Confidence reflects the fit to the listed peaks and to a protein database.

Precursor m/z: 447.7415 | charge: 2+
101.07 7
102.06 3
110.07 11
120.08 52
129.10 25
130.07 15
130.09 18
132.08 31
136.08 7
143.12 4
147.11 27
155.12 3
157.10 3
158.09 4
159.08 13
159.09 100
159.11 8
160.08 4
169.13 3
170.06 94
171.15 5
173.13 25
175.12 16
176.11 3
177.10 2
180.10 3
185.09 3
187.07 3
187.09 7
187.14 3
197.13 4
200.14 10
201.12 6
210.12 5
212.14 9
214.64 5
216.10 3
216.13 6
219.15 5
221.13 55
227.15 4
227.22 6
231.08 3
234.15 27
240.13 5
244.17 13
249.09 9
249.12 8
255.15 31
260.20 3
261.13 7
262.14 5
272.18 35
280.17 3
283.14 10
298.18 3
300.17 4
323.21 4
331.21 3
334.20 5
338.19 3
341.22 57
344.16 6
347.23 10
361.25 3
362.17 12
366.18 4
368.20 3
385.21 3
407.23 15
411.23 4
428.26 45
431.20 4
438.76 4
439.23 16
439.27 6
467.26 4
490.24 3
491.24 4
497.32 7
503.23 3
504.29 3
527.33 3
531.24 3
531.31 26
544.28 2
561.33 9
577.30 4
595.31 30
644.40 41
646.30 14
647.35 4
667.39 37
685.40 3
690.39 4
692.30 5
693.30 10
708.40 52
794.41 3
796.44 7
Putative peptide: WLM[Oxidation]TLSK (near certain)
Chemical formula: C41H67N9O11S
Theoretical neutral mass: 893.4681 Da
Precursor error: +0.4 ppm
Share of listed intensity explained: 35%
Cleavages seen: 5 of 6
Measured neutral mass: 893.468 Da
Order taken from the database: M3-T4
Identified fragments:
159.09: immonium W
708.40: y6
644.40: y6-CH4SO
272.18: a2
595.31: y5
147.11: y1
234.15: y2
531.31: y5-CH4SO
129.10: y1-H2O
130.09: y1-NH3
439.23: parent-NH3++
362.17: int(LM[Oxidation]T)
347.23: y3
216.13: y2-H2O
344.16: int(LM[Oxidation]T-H2O)
300.17: b2
690.39: y6-H2O
577.30: y5-H2O

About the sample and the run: The sample material stems from Danio rerio. Digest: trypsin. MS2 fragmentation method: HCD.